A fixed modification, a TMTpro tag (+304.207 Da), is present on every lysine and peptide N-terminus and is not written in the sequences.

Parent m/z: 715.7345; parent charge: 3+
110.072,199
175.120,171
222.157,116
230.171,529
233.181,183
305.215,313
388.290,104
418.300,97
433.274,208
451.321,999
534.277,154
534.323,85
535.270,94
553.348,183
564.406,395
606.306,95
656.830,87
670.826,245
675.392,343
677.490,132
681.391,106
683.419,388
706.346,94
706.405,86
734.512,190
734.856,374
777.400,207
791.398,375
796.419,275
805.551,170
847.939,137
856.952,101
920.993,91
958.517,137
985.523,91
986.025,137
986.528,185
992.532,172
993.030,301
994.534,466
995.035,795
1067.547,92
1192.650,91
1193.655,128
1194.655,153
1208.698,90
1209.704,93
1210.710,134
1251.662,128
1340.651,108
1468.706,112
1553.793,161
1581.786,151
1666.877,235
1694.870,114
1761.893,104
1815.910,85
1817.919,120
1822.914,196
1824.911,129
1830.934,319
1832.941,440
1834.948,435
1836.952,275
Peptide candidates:
1) QTFDRDGSEAGLIK [0.99]
Modifications: only the fixed ones
Molecular formula: C81[13C]14H155N21[15N]4O30
Calculated monoisotopic mass: 2144.1723 Da
Mass error: +4.4 ppm
Explained intensity: 42%
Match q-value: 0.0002
Taxon: Mus musculus
Neutral mass: 2144.182 Da
Residues whose order the peaks leave open: R5-D6, G7-S8
Ion assignments:
305.215 tag ion
433.274 b1+
451.321 y1+
534.277 b6++
534.323 b2+
564.406 y2+
606.306 b8++
670.826 b9++
675.392 y10++
677.490 y3+
681.391 b3+
706.346 b10++
734.512 y4+
734.856 b11++
791.398 b12++
796.419 b4+
805.551 y5+
847.939 b13++
1067.547 b6+
1340.651 b9+
1468.706 b11+
1553.793 a12+
1581.786 b12+
1666.877 a13+
1694.870 b13+

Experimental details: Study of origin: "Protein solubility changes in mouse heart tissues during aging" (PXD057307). The sample analysed here came from Mus musculus. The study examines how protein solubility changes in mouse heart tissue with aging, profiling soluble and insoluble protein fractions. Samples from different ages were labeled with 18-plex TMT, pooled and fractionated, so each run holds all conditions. The peptides result from digestion with trypsin. MS/MS on Q Exactive HF, fragmentation by HCD.